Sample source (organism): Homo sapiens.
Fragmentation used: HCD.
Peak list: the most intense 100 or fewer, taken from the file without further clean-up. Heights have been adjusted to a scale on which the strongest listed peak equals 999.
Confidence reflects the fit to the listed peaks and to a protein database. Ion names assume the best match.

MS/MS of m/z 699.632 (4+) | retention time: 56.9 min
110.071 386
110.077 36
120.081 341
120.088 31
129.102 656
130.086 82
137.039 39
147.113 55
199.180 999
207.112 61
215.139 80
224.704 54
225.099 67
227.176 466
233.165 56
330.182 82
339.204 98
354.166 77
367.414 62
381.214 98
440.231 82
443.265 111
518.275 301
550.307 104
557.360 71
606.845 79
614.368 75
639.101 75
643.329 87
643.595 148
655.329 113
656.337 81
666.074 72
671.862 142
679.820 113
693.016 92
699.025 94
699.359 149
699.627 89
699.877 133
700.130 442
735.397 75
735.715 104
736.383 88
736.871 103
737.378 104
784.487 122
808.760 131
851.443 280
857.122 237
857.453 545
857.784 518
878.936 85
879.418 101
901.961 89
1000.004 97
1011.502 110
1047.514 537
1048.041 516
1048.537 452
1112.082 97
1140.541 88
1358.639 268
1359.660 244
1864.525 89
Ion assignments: 199.180 -> a2 | 129.102 -> y1-H2O | 857.453 -> y21^3 isotope | 1047.514 -> y17^2 | 857.784 -> y21^3 2nd isotope | 227.176 -> b2 | 110.071 -> immonium H | 120.081 -> immonium F | 518.275 -> y4 | 1358.639 -> y11 | 857.122 -> y21^3 | 699.877 -> p^4 isotope | 679.820 -> y11^2 | 655.329 -> y5 | 443.265 -> b4-H2O | 1011.502 -> y8 | 339.204 -> internal-PLQ | 381.214 -> y3 | 699.627 -> p^4 | 1140.541 -> y9 | 736.383 -> y12^2 | 440.231 -> y7-NH3^2 | 130.086 -> y1-NH3 | 656.337 -> y5 isotope | 225.099 -> internal-HS | 147.113 -> y1
Hits:
1. IIFSIKPLQFHIFAEDQLHHSFK (probable)
PTMs: none | Formula: C135H199N33O32 | Calculated monoisotopic mass: 2794.4959 Da | Share of listed intensity explained: 58% | Protein match: Glucoside xylosyltransferase 1 (GXYLT1, Q4G148) | Residues: 138-160 | Measured neutral mass: 2794.499 Da